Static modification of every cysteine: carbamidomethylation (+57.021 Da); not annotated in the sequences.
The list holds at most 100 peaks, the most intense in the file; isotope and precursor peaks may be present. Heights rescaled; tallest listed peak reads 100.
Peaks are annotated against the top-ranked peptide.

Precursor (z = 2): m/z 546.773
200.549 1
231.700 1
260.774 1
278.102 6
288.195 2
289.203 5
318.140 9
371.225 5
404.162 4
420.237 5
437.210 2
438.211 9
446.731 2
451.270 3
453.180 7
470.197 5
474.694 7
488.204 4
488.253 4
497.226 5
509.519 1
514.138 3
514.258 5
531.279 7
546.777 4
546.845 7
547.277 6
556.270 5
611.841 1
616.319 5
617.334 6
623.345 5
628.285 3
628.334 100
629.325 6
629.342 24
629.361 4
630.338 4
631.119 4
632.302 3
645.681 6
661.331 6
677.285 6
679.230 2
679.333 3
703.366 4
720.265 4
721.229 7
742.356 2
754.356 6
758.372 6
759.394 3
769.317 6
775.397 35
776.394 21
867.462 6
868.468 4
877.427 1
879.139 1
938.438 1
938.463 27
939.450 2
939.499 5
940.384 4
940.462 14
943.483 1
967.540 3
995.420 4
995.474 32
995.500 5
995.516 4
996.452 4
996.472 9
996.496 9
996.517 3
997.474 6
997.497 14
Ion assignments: 288.195 -> y(2), 318.140 -> b(3), 488.204 -> int. FPNE, 514.258 -> y(4)-17, 531.279 -> y(4), 628.334 -> y(5), 629.342 -> y(5)+i, 758.372 -> y(6)-17, 775.397 -> y(6), 776.394 -> y(6)+i, 938.463 -> y(7), 995.474 -> y(8)
Proposed peptide: PGYFPNELR
Match confidence: 99%
Modifications: none
Monoisotopic mass: 1091.5400 Da
Share of listed intensity explained: 48%
Neutral mass: 1091.531 Da
Specificity: one end was not made by the enzyme
Residues whose order the peaks leave open: N6-E7, L8-R9

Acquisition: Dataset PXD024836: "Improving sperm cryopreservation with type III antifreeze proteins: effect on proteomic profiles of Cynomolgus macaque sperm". Sample details: organism: Macaca fascicularis; material: sperm. Proteolysis was carried out with trypsin. MS/MS acquired on timsTOF Pro.